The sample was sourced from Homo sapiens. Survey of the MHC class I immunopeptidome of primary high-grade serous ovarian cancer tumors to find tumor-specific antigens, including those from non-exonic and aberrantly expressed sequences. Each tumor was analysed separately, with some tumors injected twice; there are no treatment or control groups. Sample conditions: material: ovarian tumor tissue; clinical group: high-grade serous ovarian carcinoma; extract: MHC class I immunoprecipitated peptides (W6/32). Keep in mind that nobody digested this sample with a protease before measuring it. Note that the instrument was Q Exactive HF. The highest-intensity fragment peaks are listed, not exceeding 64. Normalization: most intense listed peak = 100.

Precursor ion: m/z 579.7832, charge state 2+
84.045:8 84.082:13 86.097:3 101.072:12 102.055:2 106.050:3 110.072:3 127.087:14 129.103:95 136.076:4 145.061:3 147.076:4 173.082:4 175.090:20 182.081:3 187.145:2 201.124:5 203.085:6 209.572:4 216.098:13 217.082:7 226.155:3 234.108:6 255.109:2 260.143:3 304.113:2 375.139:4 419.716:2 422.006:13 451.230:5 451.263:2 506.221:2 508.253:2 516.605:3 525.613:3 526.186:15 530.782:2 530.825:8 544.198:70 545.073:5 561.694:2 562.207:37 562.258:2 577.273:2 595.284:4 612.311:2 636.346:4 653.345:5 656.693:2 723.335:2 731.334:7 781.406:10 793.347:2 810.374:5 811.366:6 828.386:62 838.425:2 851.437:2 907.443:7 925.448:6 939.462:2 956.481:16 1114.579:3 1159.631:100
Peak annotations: 106.05 y1; 234.11 y2; 506.22 y5; 731.33 y8; 828.39 y9; 956.48 y10; 203.09 b2; 653.35 b7; 781.41 b8; 838.43 b9; 419.72 b9(2+); 216.10 y2-H2O; 217.08 y2-NH3; 304.11 y3-NH3; 810.37 y9-H2O; 811.37 y9-NH3; 939.46 y10-NH3; 907.44 b10-H2O; 175.09 a2; 451.23 PPGAQ internal; 508.25 PPGAQG internal; 84.05 imm. Q-NH3; 84.08 imm. K-NH3; 101.07 imm. Q
Putative peptide: AMKPPGAQGSQS
Probability: 99%
Theoretical neutral mass: 1157.5499 Da
Bonds covered: 8 of 11
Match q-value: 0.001
Organism: Homo sapiens
Observed mass: 1157.552 Da
Order not fixed by the main ion series: A1-M2, P5-A7